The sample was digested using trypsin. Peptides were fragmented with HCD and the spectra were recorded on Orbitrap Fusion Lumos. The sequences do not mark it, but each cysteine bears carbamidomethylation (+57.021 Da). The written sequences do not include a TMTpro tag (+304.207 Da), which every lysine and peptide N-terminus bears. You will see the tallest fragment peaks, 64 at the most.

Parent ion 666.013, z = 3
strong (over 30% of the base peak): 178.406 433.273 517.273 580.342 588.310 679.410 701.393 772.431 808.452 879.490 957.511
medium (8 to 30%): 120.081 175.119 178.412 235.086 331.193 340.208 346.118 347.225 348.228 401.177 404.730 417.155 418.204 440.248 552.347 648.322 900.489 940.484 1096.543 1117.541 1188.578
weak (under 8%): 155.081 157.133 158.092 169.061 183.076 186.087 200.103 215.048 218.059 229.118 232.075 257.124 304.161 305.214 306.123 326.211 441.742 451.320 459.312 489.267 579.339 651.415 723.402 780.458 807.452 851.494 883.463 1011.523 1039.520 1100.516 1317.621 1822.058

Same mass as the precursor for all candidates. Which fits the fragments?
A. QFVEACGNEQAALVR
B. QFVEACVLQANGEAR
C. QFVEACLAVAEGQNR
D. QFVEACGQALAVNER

Answer: D

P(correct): 99%
Interpreted peaks: 120.08: imm(F), 158.09: y1-NH3, 175.12: y1, 186.09: int. GQ, 200.10: int. QA, 218.06: int. CG, 229.12: int. VE, 232.08: int. AC, 257.12: int. GQA, 304.16: y2, 305.21: tag ion, 346.12: int. CGQ, 401.18: y3-NH3, 417.16: int. ACGQ, 418.20: y3, 433.27: b1, 441.74: y8-H2O(2+), 517.27: y4, 552.35: a2, 580.34: b2, 588.31: y5, 651.42: a3, 679.41: b3, 701.39: y6, 772.43: y7, 780.46: a4, 808.45: b4, 851.49: a5, 879.49: b5, 883.46: y8-NH3, 900.49: y8, 940.48: y9-NH3, 957.51: y9, 1011.52: a6, 1039.52: b6, 1096.54: b7, 1100.52: y10-NH3, 1117.54: y10, 1188.58: y11, 1317.62: y12